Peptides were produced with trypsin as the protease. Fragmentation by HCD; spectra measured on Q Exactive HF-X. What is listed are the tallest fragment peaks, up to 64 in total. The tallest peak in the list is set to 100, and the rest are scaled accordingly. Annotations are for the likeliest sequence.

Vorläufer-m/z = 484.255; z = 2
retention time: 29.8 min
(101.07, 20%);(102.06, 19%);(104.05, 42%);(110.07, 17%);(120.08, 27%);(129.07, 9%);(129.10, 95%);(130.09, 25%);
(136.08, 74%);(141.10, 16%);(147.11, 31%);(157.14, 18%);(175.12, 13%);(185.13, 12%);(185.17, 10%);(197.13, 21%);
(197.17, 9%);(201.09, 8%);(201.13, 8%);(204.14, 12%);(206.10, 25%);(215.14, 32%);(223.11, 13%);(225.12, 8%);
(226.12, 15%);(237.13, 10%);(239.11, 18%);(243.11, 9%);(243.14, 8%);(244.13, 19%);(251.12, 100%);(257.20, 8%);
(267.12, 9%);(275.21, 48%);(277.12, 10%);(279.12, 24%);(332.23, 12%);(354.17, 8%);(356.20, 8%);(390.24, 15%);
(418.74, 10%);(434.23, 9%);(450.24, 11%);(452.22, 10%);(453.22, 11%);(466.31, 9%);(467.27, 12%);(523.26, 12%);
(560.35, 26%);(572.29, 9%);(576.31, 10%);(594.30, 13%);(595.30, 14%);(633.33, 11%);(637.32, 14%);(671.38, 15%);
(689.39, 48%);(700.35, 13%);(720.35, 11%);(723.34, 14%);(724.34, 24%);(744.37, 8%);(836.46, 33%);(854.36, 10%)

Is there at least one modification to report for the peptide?
No modifications to list.

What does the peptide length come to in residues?
A total of 8 residues.

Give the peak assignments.
a2 251.12; y1-H2O 129.10; y6 689.39; y2 275.21; M immonium 104.05; y7 836.46; y1 147.11; F immonium 120.08; y5 560.35; y1-NH3 130.09; b2 279.12; E immonium 102.06; y3 390.24; y6-H2O 671.38; y7++ 418.74; y2-H2O 257.20

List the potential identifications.
MFEAVDKK
ID confidence: 0.99

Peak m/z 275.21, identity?
The signal at m/z 275.21 is annotated y2: the last 2 residues (KK), charge 1+.